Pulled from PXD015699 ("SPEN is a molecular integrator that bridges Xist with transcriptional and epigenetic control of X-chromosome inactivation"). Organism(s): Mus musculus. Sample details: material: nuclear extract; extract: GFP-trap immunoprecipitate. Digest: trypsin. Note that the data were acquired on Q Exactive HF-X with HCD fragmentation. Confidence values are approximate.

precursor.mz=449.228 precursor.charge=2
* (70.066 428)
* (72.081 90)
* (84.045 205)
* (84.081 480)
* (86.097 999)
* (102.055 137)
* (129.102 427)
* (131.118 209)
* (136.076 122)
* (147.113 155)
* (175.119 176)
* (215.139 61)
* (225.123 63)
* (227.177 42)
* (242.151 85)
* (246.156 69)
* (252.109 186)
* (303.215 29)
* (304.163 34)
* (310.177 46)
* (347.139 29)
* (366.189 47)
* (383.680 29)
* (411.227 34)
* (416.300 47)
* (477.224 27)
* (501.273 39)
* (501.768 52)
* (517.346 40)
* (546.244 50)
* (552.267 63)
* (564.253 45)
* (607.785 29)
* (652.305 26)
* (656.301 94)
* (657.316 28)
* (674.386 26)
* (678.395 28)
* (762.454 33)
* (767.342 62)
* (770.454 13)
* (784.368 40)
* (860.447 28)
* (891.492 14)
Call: LQMNTYK (very high, 99%)
Mods: none | Chemical formula: C39H64N10O12S | Theoretical neutral mass: 896.4426 Da | From protein: RNA-binding protein 48 (Rbm48, Q8K2X2) | Position in protein: 251-257 | Taxon: Mus musculus | Neutral mass: 896.441 Da | Stretches of unproven order: M3-N4
Ion assignments: Q-NH3 immonium = 84.045, K-NH3 immonium = 84.081, L/I immonium = 86.097, y1-H2O = 129.102, Y immonium = 136.076, y1 = 147.113, b2-NH3 = 225.123, b2 = 242.151, y2 = 310.177, MNT internal = 347.139, y6-H2O++ = 383.680, y3 = 411.227, y5 = 656.301, y6-NH3 = 767.342, y6 = 784.368